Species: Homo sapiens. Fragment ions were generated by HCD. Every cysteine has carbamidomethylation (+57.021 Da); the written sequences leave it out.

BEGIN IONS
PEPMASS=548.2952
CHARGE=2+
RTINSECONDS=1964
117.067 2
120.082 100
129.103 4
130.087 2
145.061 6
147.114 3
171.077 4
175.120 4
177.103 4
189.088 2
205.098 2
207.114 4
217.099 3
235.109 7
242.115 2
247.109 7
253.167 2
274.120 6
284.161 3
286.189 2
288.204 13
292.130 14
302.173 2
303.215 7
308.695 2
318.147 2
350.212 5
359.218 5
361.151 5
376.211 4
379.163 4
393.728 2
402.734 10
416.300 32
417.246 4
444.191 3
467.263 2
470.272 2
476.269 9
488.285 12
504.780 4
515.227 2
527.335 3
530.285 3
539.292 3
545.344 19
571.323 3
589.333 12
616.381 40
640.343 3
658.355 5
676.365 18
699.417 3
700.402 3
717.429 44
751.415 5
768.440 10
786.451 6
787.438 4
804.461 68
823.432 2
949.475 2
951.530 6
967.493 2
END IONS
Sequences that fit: {"SGFSTAEIRK": 0.99}
PTMs: none | Calculated monoisotopic mass: 1094.5720 Da | Bond coverage: 9 of 9 | Protein match: Intraflagellar transport protein 81 homolog (IFT81, Q8WYA0) | Protein positions: 164-173
Marked peaks: immonium F at 120.082, y7 at 804.461, y6 at 717.429, y5 at 616.381, y3 at 416.300, y4 at 545.344, b3 at 292.130, y7++ at 402.734, y8++ at 476.269, y2 at 303.215, internal-FS at 235.109, b3-H2O at 274.120, y7-H2O at 786.451, b2 at 145.061, y8 at 951.530, y6++ at 359.218, b4-H2O at 361.151, y6-H2O++ at 350.212, internal-GF-CO at 177.103, internal-FS-CO at 207.114, y9++ at 504.780, y7-NH3 at 787.438, y1-H2O at 129.103, b4 at 379.163, internal-ST-H2O at 171.077, y6-H2O at 699.417, internal-FS-H2O at 217.099, y1 at 147.114, precursor-H2O++ at 539.292, y4-H2O at 527.335, y6-NH3 at 700.402, a2 at 117.067, y1-NH3 at 130.087, internal-ST at 189.088, internal-AEIR at 470.272, y5++ at 308.695, y8-H2O++ at 467.263, b9 at 949.475, internal-GF at 205.098, y2-NH3 at 286.189, y7-H2O++ at 393.728